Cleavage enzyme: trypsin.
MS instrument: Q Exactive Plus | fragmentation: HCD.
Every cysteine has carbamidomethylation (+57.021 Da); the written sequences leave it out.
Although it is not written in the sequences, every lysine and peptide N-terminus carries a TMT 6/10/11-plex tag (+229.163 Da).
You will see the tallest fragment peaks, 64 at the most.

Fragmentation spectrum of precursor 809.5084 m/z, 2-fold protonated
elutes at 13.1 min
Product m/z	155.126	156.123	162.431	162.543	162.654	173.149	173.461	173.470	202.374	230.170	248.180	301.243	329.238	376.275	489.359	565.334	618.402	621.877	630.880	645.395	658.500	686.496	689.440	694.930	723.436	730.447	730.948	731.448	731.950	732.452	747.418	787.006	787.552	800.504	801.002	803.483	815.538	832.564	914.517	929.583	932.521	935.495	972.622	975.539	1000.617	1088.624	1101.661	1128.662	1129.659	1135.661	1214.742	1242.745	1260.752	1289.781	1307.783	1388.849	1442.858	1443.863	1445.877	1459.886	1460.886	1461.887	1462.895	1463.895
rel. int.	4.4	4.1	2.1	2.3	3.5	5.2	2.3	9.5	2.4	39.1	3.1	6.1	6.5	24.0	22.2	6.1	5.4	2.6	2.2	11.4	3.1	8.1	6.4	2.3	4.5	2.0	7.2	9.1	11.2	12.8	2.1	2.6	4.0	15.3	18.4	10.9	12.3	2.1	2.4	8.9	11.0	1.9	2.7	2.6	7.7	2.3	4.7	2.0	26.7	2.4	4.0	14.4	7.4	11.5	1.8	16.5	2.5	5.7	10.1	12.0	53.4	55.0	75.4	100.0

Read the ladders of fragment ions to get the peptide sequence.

From precursor m/z 809.5084 and charge 2+, the neutral mass comes to 1617.002 Da.

The y-ion series, read from the C-terminus, with a start of 19.018 (water plus a proton):
y1 376.275: +357.257 = K(+229.16)
y2 489.359: +113.084 = L/I
y3 618.402: +129.043 = E
y4 689.440: +71.038 = A
y5 803.483: +114.043 = N
y6 932.521: +129.038 = E
y7 1289.781: +357.260 = K(+229.16)
From the last y ion to the whole peptide (MH+): 328.23 = V with the terminal +229.16

We read the b series from the N-terminus, starting from a proton (1.007):
b1 329.238: +328.231 = V with the terminal +229.16
b2 686.496: +357.258 = K(+229.16)
b3 815.538: +129.042 = E
b4 929.583: +114.045 = N
b5 1000.617: +71.034 = A
b6 1129.659: +129.042 = E
b7 1242.745: +113.086 = L/I
From the last b ion to the whole peptide (MH+ - H2O): 357.25 = K(+229.16)

Spectrum assigned to VKENAELK (calc. 1617.007 Da). Telling L from I takes more than these masses.

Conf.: high, 99%
Assigned peaks:
- cleaved tag, 230.170
- a(1), 301.243
- b(1), 329.238
- y(1), 376.275
- y(2), 489.359
- b(6)^2+, 565.334
- y(3), 618.402
- b(7)^2+, 621.877
- y(7)^2+, 645.395
- a(2), 658.500
- b(2), 686.496
- y(4), 689.440
- prec-18^2+, 800.504
- prec-17^2+, 801.002
- y(5), 803.483
- b(3), 815.538
- y(6)-18, 914.517
- b(4), 929.583
- y(6), 932.521
- a(5), 972.622
- b(5), 1000.617
- a(6), 1101.661
- b(6), 1129.659
- a(7), 1214.742
- b(7), 1242.745
- y(7), 1289.781